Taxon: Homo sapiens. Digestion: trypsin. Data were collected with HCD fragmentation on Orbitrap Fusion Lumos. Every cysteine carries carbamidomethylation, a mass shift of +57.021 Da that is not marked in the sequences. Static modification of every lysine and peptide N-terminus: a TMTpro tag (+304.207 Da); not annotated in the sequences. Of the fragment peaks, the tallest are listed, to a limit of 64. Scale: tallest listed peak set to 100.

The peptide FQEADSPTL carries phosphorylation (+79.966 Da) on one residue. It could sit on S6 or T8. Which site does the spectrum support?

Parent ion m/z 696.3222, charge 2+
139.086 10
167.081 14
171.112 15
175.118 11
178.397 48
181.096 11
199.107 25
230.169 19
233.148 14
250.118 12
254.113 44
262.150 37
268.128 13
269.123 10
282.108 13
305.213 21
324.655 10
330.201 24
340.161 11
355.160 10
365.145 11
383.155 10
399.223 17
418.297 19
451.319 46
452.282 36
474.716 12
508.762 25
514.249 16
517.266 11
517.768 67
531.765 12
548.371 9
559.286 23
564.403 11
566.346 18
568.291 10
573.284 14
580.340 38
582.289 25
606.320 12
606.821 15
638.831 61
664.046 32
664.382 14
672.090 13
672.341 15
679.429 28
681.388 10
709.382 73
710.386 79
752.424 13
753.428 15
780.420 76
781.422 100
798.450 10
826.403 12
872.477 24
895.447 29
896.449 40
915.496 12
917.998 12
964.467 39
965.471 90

When tested against y2 at 233.148 and y3 at 330.201, the placement at S6 holds and the placement at T8 does not. The residue carrying it is S6: FQEADS[Phospho]PTL.

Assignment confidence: confident, 99%
Peaks accounted for:
ion	m/z
y2	233.148
tag ion	305.213
y3	330.201
y4-H3PO4	399.223
b1	452.282
y5-H3PO4	514.249
b2	580.340
a3	681.388
b3	709.382
a4	752.424
b4	780.420
b5	895.447
b6-H3PO4	964.467